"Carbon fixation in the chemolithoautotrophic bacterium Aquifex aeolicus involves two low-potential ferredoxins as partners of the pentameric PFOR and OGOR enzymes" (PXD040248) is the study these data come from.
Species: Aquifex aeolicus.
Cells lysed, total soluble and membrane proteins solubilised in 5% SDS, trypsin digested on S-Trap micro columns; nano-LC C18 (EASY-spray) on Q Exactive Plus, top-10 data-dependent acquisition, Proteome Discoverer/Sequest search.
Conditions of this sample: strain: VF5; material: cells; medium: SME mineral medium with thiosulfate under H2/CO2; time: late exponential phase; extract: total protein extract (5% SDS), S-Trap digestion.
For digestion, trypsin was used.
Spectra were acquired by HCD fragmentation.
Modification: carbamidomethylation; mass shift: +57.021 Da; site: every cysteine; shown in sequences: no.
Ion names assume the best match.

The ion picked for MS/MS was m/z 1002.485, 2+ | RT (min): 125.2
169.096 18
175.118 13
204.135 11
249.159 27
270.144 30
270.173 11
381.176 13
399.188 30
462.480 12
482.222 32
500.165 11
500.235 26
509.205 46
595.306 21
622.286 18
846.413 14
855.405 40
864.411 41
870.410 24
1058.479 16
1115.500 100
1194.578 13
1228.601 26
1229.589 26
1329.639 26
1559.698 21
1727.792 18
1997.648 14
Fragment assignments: y4 (509.21), y5 (622.29), y7 (870.41), y9 (1058.48), y10 (1115.50), y11 (1228.60), y12 (1329.64), y14 (1559.70), y16 (1727.79), y16(2+) (864.41), y16-H2O(2+) (855.41), a2 (249.16), internal PA (169.10), internal PAT (270.14), internal PATE (399.19), internal PATET (500.24)
Top candidate: YLPATETLGSTTFICSDK
Assignment confidence: 99%
Other possibilities: n/a
Modified residues: only the fixed ones
Formula: C88H138N20O31S
Calculated monoisotopic mass: 2002.9558 Da
Cleavages seen: 9 of 17
From protein: Cation transporting ATPase (E1-E2 family) (ctrA1, O66938)
Location: 308-325
Species: Aquifex aeolicus
Observed mass: 2002.955 Da
Order taken from the database: Y1-L2, P3-A4, T5-E6, S10-T11, T12-F13, C15-K18